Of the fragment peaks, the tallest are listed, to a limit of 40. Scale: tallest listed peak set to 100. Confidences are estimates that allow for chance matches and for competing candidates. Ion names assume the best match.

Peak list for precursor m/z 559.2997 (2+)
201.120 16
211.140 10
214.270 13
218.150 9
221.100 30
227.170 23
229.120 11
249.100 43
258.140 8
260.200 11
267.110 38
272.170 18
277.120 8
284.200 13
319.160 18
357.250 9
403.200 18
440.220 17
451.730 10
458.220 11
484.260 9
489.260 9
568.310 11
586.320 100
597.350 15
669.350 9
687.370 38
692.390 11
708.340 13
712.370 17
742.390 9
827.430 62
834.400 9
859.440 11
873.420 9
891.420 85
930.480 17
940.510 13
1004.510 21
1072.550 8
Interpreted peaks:
- 319.160: y3 +GDK
- 489.260: y5 +GL
- 586.320: y6 +P
- 687.370: y7 +T
- 834.400: y8 +M[Oxidation]
- 891.420: y9 +G
- 1004.510: y10 +L
- 284.200: b3 +ILG
- 568.310: y6-H2O
- 669.350: y7-H2O
- 827.430: y9-CH4SO
- 873.420: y9-H2O
- 940.510: y10-CH4SO
Peptide candidates:
1) ILGM[Oxidation]TPGLGDK (confidence 0.99)
Modified residues: oxidation on M4
Theoretical neutral mass: 1116.5849 Da
Precursor error: -0.0 ppm
Matched intensity: 49%
Cleavages seen: 7 of 10
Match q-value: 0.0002
Protein: Glutamate dehydrogenase 1, mitochondrial (Glud1, P10860)
Organism: Rattus norvegicus
Neutral mass: 1116.585 Da
Order taken from the database: G7-L8, G9-K11

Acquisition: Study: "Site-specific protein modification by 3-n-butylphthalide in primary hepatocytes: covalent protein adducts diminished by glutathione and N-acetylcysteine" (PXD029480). In terms of species, the sample is from Rattus norvegicus. Cleavage enzyme: trypsin. Tandem mass spectra were obtained on Q Exactive HF-X.